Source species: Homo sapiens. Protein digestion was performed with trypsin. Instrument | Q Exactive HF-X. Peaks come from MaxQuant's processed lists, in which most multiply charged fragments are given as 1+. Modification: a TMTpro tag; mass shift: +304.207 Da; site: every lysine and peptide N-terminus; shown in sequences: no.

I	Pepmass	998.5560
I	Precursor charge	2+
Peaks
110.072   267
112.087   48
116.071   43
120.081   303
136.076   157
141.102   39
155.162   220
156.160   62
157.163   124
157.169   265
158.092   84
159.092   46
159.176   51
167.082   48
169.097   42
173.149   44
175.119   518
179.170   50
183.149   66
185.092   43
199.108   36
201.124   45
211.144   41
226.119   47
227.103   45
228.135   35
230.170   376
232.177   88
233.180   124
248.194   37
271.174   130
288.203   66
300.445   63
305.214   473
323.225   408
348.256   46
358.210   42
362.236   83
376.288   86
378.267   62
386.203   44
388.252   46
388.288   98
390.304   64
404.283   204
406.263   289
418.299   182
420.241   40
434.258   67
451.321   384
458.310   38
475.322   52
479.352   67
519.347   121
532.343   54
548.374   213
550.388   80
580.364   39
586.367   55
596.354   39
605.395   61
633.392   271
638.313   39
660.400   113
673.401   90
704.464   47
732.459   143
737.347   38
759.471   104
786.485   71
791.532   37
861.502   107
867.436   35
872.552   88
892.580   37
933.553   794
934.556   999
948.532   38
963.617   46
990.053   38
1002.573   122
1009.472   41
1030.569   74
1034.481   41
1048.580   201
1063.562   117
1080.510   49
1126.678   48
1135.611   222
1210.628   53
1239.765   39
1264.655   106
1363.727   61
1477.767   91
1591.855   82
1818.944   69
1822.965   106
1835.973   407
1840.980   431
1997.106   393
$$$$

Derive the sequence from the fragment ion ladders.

In neutral form, the 2+ precursor at m/z 998.5560 has a mass of 1995.097 Da.

y series, read from the C-terminus, beginning at water plus a proton (19.018):
y1 175.119: +156.101 = R
y2 288.203: +113.084 = L/I
y4 458.310: +170.107 = a gap that fits A + V, or G + L/I (order open)
y? 586.367: +128.057 = a gap that fits Q, or A + G (order open)
y? 673.401: +87.034 = S
y? 786.485: +113.084 = L/I
y? 933.553: +147.068 = F
y? 1048.580: +115.027 = perhaps D
y? 1135.611: +87.031 = S
y? 1264.655: +129.044 = E
y? 1363.727: +99.072 = V
y? 1477.767: +114.040 = N
Whole peptide (MH+) minus the last y ion: 518.34 = a gap that fits L/I + T, after taking off the terminal +304.21 (order open)

Beginning at a proton (1.007), read the b ions from the N-terminus:
b1 406.263: +405.256 = T with the terminal +304.21
b2 519.347: +113.084 = L/I
b3 633.392: +114.045 = N
b4 732.459: +99.067 = V
b5 861.502: +129.043 = E
b6 948.532: +87.030 = S
b7 1063.562: +115.030 = perhaps D
b8 1210.628: +147.066 = F

That gives TLNVES[115.030 Da]FLS[128.057 Da][170.107 Da]LR; these steps do not settle the rest. Leu and Ile weigh the same, so both are written L.

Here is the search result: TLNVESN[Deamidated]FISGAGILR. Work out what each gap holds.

- N[Deamidated]: calculated 115.027, observed 115.030
- GA: calculated 128.059, observed 128.057
- GI: calculated 170.106, observed 170.107
Whole peptide: calculated 1995.096 Da, measured 1995.097.

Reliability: confident
Peak identities:
112.087  imm. R-NH3
120.081  imm. F
158.092  y1-NH3
175.119  y1
271.174  y2-NH3
288.203  y2
305.214  cleaved tag
378.267  a1
406.263  b1
458.310  y4
519.347  b2
586.367  y6
605.395  a3
633.392  b3
673.401  y7
704.464  a4
732.459  b4
786.485  y8
861.502  b5
933.553  y9
948.532  b6
1030.569  y10-H2O
1048.580  y10
1063.562  b7
1135.611  y11
1210.628  b8
1264.655  y12
1363.727  y13
1477.767  y14